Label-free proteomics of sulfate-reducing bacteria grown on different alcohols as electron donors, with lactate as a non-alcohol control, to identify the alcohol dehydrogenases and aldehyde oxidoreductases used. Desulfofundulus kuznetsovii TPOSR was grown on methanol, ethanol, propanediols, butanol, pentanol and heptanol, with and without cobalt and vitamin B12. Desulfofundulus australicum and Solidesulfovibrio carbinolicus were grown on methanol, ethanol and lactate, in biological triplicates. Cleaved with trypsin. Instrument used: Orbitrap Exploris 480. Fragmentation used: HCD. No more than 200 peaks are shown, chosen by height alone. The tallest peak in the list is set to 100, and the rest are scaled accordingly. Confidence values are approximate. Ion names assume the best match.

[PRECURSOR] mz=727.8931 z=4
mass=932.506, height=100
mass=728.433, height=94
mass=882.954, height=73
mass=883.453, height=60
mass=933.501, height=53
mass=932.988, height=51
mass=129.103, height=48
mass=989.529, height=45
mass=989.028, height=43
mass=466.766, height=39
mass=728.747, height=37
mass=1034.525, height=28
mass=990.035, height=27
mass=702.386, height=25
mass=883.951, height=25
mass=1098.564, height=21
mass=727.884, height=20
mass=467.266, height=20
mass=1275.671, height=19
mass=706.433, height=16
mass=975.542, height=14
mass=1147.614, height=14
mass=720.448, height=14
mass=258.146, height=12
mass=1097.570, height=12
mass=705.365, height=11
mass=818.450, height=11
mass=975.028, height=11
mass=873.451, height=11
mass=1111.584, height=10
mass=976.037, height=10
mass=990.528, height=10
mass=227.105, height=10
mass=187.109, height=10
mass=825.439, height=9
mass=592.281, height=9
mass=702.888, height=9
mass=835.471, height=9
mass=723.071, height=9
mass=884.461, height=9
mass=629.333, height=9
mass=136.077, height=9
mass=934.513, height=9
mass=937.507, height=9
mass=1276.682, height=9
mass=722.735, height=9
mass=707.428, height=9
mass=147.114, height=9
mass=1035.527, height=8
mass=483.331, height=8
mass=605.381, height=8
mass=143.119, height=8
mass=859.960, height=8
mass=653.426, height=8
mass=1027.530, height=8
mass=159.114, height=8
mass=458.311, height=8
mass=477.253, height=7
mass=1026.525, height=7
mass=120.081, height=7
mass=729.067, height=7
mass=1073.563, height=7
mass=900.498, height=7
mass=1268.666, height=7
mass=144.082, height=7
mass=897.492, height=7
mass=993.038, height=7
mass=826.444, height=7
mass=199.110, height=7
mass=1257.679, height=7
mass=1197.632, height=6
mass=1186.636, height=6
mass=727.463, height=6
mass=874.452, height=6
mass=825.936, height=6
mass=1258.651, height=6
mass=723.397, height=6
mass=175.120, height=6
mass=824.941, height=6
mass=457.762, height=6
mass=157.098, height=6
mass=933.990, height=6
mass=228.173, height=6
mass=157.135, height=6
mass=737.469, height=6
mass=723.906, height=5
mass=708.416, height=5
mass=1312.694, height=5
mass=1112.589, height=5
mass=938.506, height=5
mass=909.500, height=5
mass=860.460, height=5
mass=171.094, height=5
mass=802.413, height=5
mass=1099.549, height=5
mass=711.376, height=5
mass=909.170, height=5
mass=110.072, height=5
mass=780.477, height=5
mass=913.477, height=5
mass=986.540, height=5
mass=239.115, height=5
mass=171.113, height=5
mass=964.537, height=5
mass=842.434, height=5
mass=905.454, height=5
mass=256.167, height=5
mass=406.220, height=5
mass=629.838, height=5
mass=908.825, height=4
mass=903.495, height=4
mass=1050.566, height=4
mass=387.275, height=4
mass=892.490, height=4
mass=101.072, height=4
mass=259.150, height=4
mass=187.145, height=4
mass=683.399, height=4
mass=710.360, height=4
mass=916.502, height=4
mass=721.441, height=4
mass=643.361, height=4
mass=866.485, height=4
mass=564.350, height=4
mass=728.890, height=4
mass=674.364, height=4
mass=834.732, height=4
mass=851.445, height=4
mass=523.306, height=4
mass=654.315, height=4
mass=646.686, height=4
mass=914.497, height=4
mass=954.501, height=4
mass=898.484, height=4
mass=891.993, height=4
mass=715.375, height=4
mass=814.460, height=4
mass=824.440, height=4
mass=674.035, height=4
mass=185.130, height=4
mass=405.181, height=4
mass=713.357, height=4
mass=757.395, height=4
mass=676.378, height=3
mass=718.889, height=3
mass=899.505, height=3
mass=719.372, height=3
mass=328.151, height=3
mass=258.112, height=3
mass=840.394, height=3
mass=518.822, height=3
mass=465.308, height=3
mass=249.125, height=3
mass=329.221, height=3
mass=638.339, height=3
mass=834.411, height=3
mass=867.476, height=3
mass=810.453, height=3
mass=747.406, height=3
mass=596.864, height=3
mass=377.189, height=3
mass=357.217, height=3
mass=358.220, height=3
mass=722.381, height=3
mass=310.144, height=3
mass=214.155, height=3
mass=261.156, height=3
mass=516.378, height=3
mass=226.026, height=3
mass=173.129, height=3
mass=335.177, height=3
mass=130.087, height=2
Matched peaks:
imm. Q 101.072
imm. F 120.081
a2 143.119
b2 171.113
y1 175.120
internal PET-H2O 310.144
internal PET 328.151
y3 387.275
y8-H2O++ 457.762
y4 458.311
y8++ 466.766
y8++ 13C 467.266
y9++ 523.306
y5 605.381
y17+++ 638.339
b13-H2O++ 702.386
b13-H2O++ 13C 702.888
y6 706.433
b13++ 711.376
y7-NH3 818.450
b15++ 825.439
b15++ 13C 825.936
b15++ 13C2 826.444
y7 835.471
b16++ 882.954
b16++ 13C 883.453
b16++ 13C2 883.951
y16++ 899.505
b18++ 989.028
b18++ 13C 989.529
b18++ 13C2 990.035
b18++ 13C3 990.528
y20-H2O++ 1097.570
b10 1111.584
b10 13C 1112.589
Ranking:
- VAELRQEVADGRPLDDVLPETFAIVR: fairly high, 90%
Chemical formula: C128H210N36O41
Matched intensity: 31%
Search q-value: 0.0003
Protein: Protein translocase subunit SecA (secA, A0A4P6HRF0)
Precursor neutral mass: 2907.543 Da
Residues the ladder does not order: V1-A2, E3-A9, G11-P13, L14-D15, I24-V25